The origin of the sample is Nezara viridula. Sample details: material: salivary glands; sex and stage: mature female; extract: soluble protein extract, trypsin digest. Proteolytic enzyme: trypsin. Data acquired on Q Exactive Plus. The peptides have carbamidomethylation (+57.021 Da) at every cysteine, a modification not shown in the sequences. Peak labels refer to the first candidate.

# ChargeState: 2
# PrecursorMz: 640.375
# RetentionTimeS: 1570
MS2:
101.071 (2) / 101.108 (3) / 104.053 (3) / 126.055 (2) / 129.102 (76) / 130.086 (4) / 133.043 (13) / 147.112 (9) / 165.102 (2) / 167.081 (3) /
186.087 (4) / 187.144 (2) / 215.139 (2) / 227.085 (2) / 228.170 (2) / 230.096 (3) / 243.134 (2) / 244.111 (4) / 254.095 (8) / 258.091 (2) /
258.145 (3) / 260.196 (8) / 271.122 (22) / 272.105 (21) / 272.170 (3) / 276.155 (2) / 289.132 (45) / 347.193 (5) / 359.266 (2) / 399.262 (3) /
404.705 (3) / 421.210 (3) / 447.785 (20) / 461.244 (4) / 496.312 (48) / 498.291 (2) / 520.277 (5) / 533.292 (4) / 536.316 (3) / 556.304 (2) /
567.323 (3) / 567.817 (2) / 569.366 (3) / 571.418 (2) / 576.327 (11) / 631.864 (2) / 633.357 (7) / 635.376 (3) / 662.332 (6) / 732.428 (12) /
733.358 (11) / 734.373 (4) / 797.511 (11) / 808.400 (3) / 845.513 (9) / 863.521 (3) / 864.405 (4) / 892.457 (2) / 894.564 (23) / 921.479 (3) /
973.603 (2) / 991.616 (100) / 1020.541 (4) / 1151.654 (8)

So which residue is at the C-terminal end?
Lysine, written K.

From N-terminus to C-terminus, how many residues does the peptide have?
11 residues in total.

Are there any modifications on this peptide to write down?
Nope.

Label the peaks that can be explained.
147.112 is y1 +K, 260.196 is y2 +I, 359.266 is y3 +V, 571.418 is y5 +VL, 797.511 is y7 +PE, 399.262 is y7^2, 894.564 is y8 +P, 447.785 is y8^2, 991.616 is y9 +P, 496.312 is y9^2, 1151.654 is y10 +C, 576.327 is y10^2, 289.132 is b2 +KC, 808.400 is b7, 404.705 is b7^2, 921.479 is b8 +L, 461.244 is b8^2, 567.323 is b10^2 +VI, 129.102 is y1-H2O, 130.086 is y1-NH3, 973.603 is y9-H2O, 567.817 is y10-NH3^2, 271.122 is b2-H2O, 272.105 is b2-NH3, 101.108 is a1, 631.864 is precursor-NH3^2, 230.096 is internal CP-CO, 258.091 is internal CP, 421.210 is internal PPPE, 520.277 is internal PPPEV, 633.357 is internal PPPEVL, 635.376 is internal PPEVLV, 133.043 is imm. C(cam)

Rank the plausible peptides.
KCPPPEVLVIK (prob. 99%)

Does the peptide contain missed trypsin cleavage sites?
Yes, 1; the enzyme did not cut after K1.

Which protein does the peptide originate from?
SUEL-type lectin domain-containing protein (NEZAVI_LOCUS4998, A0A9P0E5X3), residues 19 to 29.